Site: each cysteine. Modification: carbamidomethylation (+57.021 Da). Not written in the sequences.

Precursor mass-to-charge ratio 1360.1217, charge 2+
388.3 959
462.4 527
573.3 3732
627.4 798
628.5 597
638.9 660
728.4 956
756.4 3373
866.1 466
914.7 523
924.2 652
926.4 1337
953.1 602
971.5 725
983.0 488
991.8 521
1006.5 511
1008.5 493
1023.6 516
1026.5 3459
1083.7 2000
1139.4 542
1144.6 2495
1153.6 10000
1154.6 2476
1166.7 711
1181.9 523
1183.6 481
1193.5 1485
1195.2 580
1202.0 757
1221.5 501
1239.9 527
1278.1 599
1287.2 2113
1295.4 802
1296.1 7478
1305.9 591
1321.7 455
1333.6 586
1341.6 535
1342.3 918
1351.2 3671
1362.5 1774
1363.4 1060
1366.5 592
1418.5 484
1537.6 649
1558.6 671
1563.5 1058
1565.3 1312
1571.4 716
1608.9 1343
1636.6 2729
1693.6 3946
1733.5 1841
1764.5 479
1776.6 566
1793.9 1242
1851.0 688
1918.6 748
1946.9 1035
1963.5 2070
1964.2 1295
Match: GAP(+15.99)GDRGEP(+15.99)GPP(+15.99)GPAGFAGP(+15.99)PGADGQP(+15.99)GAK
Estimated confidence: weak, 40%
Also possible: GAP(+15.99)GDRGEP(+15.99)GPP(+15.99)GPAGFAGPP(+15.99)GADGQP(+15.99)GAK [weak, 40%]; GAP(+15.99)GDRGEP(+15.99)GP(+15.99)PGPAGFAGP(+15.99)PGADGQP(+15.99)GAK [very weak, 5%]; GAP(+15.99)GDRGEP(+15.99)GP(+15.99)PGPAGFAGPP(+15.99)GADGQP(+15.99)GAK [very weak, 5%]
Neutral mass: 2718.229 Da
Marked peaks, assuming the first: [(388.3, "y4"), (573.3, "y6"), (627.4, "b7"), (728.4, "a8"), (756.4, "b8"), (926.4, "b10"), (1006.5, "b11-NH3"), (1008.5, "y11-H2O"), (1023.6, "b11"), (1026.5, "y11"), (1083.7, "y12"), (1144.6, "y25-H2O++"), (1153.6, "y25++"), (1166.7, "b26++"), (1193.5, "b13"), (1239.9, "y27++"), (1287.2, "b29++ or y28-H2O++"), (1296.1, "y28++"), (1333.6, "a15"), (1341.6, "y15-NH3"), (1351.2, "p-H2O++"), (1418.5, "b16"), (1608.9, "a18"), (1636.6, "b18"), (1693.6, "b19"), (1793.9, "y20"), (1851.0, "y21"), (1946.9, "y22-NH3"), (1964.2, "y22")]

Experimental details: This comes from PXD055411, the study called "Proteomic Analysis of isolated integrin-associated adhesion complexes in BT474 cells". Sample source (organism): Homo sapiens. Sample conditions: strain: BT474; material: isolated integrin-associated adhesion complexes. MS used: LTQ FT. Fragment masses are of low resolution, good to about 0.5 m/z.